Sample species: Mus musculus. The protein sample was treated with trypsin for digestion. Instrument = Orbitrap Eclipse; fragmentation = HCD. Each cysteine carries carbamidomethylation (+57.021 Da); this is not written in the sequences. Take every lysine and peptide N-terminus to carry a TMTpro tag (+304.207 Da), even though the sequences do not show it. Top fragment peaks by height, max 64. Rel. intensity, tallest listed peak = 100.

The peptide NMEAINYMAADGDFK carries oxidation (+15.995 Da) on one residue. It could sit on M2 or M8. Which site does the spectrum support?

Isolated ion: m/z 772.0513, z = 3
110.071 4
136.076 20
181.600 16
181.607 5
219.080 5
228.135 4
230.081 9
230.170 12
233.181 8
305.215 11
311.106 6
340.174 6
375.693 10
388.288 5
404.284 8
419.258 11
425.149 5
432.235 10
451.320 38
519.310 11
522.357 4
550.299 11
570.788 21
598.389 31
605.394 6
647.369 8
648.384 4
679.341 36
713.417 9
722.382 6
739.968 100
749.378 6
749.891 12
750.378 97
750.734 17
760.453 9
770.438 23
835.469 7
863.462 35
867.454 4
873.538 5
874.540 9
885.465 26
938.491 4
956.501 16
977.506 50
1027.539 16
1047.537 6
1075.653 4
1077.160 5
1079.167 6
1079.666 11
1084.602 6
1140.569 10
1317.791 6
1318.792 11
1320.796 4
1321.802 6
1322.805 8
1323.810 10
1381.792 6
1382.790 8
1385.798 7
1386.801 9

Fits M8, not M2: b3 at 679.341, b4 at 750.378 and b6 at 977.506. The modified residue is M8: NMEAINYM(ox)AADGDFK.

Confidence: 0.99
Peak labels:
mz,ion
136.08,Y immonium
219.08,internal M(ox)A
228.14,internal IN
305.22,tag ion
311.11,internal YM(ox)
419.26,b1
425.15,internal NYM(ox)
451.32,y1
550.30,b2
598.39,y2
679.34,b3
713.42,y3
722.38,a4
750.38,b4
770.44,y4
835.47,a5
863.46,b5
867.45,y5-H2O
885.47,y5
938.49,y6-H2O
956.50,y6
977.51,b6
1027.54,y7
1140.57,b7